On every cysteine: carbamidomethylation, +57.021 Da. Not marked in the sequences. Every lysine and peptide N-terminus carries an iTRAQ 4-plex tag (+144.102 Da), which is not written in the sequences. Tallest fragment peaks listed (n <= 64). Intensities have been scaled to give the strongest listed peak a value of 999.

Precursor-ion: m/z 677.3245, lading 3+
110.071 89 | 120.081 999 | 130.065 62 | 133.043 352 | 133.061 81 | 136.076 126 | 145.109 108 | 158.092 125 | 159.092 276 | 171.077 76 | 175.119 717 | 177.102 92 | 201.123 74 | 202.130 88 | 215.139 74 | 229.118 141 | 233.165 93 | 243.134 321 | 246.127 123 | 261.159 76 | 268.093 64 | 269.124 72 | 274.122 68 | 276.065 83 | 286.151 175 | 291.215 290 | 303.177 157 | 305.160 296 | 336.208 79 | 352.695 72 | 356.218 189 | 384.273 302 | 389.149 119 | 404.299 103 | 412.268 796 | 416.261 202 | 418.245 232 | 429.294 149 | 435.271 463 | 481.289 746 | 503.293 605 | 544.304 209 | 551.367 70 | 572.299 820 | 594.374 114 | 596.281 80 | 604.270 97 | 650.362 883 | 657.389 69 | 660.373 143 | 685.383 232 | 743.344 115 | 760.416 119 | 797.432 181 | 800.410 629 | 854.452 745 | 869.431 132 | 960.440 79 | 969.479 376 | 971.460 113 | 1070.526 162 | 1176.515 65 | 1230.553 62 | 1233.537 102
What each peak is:
y1: 175.12
y2: 303.18
y3: 416.26
y4: 503.29
y5: 650.36
y6: 797.43
y7: 854.45
y8: 969.48
y9: 1070.53
y10: 1230.55
b1: 202.13
b3: 412.27
b4: 572.30
b5: 685.38
b6: 800.41
b7: 960.44
b9: 1176.52
b10: 1233.54
y1-NH3: 158.09
y2-NH3: 286.15
a3: 384.27
a4: 544.30
a5: 657.39
int SL: 201.12
int ID: 229.12
int LC-CO: 246.13
int LC: 274.12
int DC: 276.07
int CID: 389.15
F immonium: 120.08
C(cam) immonium: 133.04
tag ion: 145.11
Candidates, best first:
1) GPLCIDCTDGFFSLQR (0.99)
Modifications: only the fixed ones
Chemical formula: C85[13C]3H136N23[15N]O27S2
Mass error: -0.1 ppm
Share of listed intensity explained: 66%
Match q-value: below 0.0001
Species: Mus musculus
Precursor neutral mass: 2028.952 Da
Residues the ladder does not order: P2-L3

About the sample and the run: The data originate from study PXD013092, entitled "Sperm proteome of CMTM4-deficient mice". The sample was taken from Mus musculus. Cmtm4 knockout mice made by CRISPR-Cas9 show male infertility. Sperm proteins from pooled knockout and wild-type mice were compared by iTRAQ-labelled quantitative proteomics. Recorded for this sample: material: sperm; itraq mix: Cmtm4 knockout and wild type. Enzyme: trypsin. Instrument = Q Exactive.